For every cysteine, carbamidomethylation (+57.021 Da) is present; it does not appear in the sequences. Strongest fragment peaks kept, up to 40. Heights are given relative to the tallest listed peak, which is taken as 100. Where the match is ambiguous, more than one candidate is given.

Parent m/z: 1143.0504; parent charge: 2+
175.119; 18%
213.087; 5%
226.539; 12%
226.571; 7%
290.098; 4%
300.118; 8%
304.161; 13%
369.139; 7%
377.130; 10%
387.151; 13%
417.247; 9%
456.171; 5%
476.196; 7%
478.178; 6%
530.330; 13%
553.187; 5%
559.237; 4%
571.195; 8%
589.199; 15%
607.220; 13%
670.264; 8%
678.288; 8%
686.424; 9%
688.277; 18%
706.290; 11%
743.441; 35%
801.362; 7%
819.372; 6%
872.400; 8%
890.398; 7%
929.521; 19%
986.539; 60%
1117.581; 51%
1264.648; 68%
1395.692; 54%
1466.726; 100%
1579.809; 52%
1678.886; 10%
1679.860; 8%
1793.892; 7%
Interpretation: ETSSSDVIAMFMGWGGVLIER
Confidence: high, 99%
Other contenders: none
Modified residues: none | Molecular formula: C100H157N25O32S2 | Precursor mass error: -0.2 ppm | Intensity explained: 85% | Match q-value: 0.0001 | From protein: ABC-type dipeptide transport system, periplasmic component (Ferpe_1837, H9UEE5) | Species: Fervidobacterium pennivorans | Precursor neutral mass: 2284.086 Da | Residues whose order the peaks leave open: E1-S5, G16-V17
Ion assignments: {"y1": 175.119, "y2": 304.161, "y3": 417.247, "y4": 530.330, "y6": 686.424, "y7": 743.441, "y8": 929.521, "y9": 986.539, "y10": 1117.581, "y11": 1264.648, "y12": 1395.692, "y13": 1466.726, "y14": 1579.809, "y15": 1678.886, "y16": 1793.892, "b6": 607.220, "b7": 706.290, "b8": 819.372, "b2-H2O": 213.087, "b3-H2O": 300.118, "b4-H2O": 387.151, "b7-H2O": 688.277, "b8-H2O": 801.362, "b9-H2O": 872.400, "int(SSD)": 290.098, "int(SSSD)": 377.130}

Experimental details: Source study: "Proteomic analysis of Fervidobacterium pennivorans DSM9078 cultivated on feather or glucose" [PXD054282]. The analysed material came from Fervidobacterium pennivorans DSM 9078. Sample details: strain: DSM 9078; genome: CP003260. Digestion: trypsin. The instrument in this experiment was Orbitrap Exploris 480.